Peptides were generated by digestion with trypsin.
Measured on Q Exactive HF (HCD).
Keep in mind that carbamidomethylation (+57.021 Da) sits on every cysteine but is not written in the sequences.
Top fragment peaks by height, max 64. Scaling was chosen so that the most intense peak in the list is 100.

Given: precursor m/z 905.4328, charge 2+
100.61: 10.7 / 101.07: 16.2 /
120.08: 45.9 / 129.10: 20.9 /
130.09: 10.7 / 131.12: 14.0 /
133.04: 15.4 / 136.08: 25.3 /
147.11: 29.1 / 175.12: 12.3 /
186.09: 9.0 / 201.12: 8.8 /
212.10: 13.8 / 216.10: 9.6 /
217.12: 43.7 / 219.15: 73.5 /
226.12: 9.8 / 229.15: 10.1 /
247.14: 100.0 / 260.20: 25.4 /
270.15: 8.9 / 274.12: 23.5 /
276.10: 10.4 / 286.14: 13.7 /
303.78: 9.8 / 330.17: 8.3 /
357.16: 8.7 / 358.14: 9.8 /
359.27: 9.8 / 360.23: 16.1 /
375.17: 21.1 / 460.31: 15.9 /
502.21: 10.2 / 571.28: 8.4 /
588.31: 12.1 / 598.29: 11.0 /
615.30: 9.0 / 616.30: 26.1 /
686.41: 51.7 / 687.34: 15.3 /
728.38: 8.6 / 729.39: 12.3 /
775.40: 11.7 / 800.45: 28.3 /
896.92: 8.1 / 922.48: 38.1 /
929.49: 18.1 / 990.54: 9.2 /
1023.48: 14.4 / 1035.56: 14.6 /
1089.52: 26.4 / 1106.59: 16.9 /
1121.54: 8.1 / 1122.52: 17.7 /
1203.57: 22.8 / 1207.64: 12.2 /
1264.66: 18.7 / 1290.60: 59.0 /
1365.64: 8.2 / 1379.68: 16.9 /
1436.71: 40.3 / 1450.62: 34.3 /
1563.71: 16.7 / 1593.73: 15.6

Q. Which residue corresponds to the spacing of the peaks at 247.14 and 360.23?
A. Gap: 113.09 | Match: leucine or isoleucine (L/I) | Residue mass: 113.08

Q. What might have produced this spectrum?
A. FVLCSNCENPETVLK (prob. 99%)

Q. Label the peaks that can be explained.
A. immonium F = 120.08; y1-18 = 129.10; y1-17 = 130.09; immonium C(cam) = 133.04; y1 = 147.11; TV internal = 201.12; NP internal = 212.10; a2 = 219.15; b2 = 247.14; y2 = 260.20; LC internal = 274.12; ETV internal = 330.17; y3 = 359.27; b3 = 360.23; y4 = 460.31; y6 = 686.41; y7 = 800.45; precursor-17^2 = 896.92; y8 = 929.49; y9 = 1089.52; y10 = 1203.57; y11 = 1290.60; y12 = 1450.62; y13 = 1563.71

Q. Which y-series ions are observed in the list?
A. y1, y2, y3, y4, y6, y7, y8, y9, y10, y11, y12 and y13.

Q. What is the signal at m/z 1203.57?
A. m/z 1203.57 is assigned as y10, that is, the last 10 residues (NCENPETVLK), charge 1+.

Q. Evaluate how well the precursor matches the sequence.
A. The calculated m/z comes out at 905.4291, for an error of +4.1 ppm.

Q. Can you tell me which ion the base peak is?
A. The peak at m/z 247.14 is assigned to b2, which represents the first 2 residues (FV), charge 1+.